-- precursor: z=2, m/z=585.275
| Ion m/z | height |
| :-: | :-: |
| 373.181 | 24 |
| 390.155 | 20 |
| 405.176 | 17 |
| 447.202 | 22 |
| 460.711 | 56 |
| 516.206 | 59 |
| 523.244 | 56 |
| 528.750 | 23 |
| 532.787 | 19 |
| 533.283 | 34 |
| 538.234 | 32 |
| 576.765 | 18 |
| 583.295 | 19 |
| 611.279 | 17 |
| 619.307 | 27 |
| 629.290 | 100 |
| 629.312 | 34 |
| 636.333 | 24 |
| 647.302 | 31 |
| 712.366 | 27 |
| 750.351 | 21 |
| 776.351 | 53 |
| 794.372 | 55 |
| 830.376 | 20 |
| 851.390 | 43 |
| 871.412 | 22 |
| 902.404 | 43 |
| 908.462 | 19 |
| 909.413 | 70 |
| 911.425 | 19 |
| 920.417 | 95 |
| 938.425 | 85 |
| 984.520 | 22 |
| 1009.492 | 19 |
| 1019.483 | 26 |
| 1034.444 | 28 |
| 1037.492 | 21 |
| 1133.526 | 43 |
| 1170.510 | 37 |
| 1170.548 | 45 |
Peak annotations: 405.176 -> b3; 460.711 -> b8-H2O(2+); 516.206 -> b4-H2O; 523.244 -> y5; 576.765 -> precursor-NH3(2+); 619.307 -> y6-NH3; 629.290 -> b5-H2O; 636.333 -> y6; 647.302 -> b5; 776.351 -> b6-H2O; 794.372 -> b6; 851.390 -> b7; 920.417 -> b8-H2O; 938.425 -> b8; 1009.492 -> a9; 1019.483 -> b9-H2O; 1037.492 -> b9
Potential peptides: {"EKM[+15.9949]ELFGSVN": "near certain"}
Modifications: oxidation on M3; Theoretical neutral mass: 1168.5434 Da; Share of listed intensity explained: 54%; Bonds covered: 7 of 9; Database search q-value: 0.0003; Order not fixed by the main ion series: E1-M3

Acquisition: The peptides result from digestion with trypsin.